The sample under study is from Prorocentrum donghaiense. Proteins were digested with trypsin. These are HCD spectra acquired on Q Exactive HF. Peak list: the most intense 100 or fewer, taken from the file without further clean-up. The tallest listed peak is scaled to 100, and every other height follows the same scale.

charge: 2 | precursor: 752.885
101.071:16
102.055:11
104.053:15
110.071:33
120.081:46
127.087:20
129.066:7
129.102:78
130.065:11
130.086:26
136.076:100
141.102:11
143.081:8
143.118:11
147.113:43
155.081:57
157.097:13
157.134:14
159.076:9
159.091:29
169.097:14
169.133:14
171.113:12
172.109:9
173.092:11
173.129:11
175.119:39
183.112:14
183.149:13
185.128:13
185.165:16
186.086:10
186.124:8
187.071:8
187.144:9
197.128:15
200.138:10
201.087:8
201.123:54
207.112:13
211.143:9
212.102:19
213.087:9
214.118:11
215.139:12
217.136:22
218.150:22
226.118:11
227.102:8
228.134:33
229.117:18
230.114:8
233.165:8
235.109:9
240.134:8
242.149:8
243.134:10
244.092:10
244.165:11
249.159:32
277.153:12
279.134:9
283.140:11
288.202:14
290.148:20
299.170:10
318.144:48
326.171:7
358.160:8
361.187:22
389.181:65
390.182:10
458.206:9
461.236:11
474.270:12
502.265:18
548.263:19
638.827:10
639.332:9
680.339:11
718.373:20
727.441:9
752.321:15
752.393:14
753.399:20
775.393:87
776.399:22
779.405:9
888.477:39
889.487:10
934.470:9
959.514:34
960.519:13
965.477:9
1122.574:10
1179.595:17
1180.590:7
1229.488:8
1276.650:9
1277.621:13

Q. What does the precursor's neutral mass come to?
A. Taking the proton mass 1.00728 off the m/z and then multiplying by 2 gives 1503.755 Da.

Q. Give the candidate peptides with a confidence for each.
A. DLPGYAIGGLSGGEAK - secure

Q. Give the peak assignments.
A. E immonium (102.055), y1-H2O (129.102), y1-NH3 (130.086), Y immonium (136.076), y1 (147.113), y2-H2O (200.138), a2 (201.123), y2 (218.150), int(IGG) (228.134), b2 (229.117), int(AIG) (242.149), int(GGE) (244.092), int(AIGG) (299.170), int(PGY) (318.144), b3 (326.171), int(PGYA) (389.181), int(PGYA)+i (390.182), y5 (461.236), int(PGYAI) (502.265), y6 (548.263), y14^2 (638.827), y14^2+i (639.332), y8 (718.373), y9 (775.393), y9+i (776.399), y10 (888.477), y10+i (889.487), y11 (959.514), y11+i (960.519), y12 (1122.574), y13 (1179.595), y13+i (1180.590), y14 (1276.650)

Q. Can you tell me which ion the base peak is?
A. At m/z 136.076: Y immonium, corresponding to the immonium ion of tyrosine.

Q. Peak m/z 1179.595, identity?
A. Assignment for m/z 1179.595: y13, i.e. the last 13 residues (GYAIGGLSGGEAK), charge 1+.